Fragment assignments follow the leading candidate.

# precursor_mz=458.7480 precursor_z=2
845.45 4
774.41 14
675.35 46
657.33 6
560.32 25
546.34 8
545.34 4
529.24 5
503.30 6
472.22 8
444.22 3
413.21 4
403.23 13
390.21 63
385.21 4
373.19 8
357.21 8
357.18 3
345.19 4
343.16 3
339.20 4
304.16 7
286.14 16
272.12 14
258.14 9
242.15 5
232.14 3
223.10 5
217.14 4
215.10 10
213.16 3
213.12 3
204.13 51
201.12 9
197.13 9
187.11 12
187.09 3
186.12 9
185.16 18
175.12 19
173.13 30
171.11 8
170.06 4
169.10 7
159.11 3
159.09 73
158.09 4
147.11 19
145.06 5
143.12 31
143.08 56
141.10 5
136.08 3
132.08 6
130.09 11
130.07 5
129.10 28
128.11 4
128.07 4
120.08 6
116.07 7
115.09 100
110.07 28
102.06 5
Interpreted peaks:
y1+	147.11
y2+	204.13
y3+	390.21
y4+	503.30
y5+	560.32
y6+	675.35
y7+	774.41
y8+	845.45
b2+	143.08
b3+	242.15
b4+	357.18
y1-H2O+	129.10
y1-NH3+	130.09
y2-H2O+	186.12
y2-NH3+	187.11
y3-NH3+	373.19
a2+	115.09
int. AV-CO	143.12
int. AV	171.11
int. VN(+0.98)	215.10
int. VN(+0.98)G	272.12
int. AVN(+0.98)	286.14
int. AVN(+0.98)G	343.16
int. VN(+0.98)GL	385.21
int. N(+0.98)GLW	472.22
W immonium	159.09
Best match: AAVN(+0.98)GLWGK
Estimated confidence: confident
PTMs: deamidation on N4
Elemental formula: C42H65N11O12
Calculated monoisotopic mass: 915.4814 Da
Precursor mass error: +0.0 ppm
Cleavages seen: 8 of 8

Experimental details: The origin of the sample is Rattus norvegicus. Experimental condition: method: nanoLC-MS/MS, data-dependent acquisition, label-free. Proteins were digested with trypsin.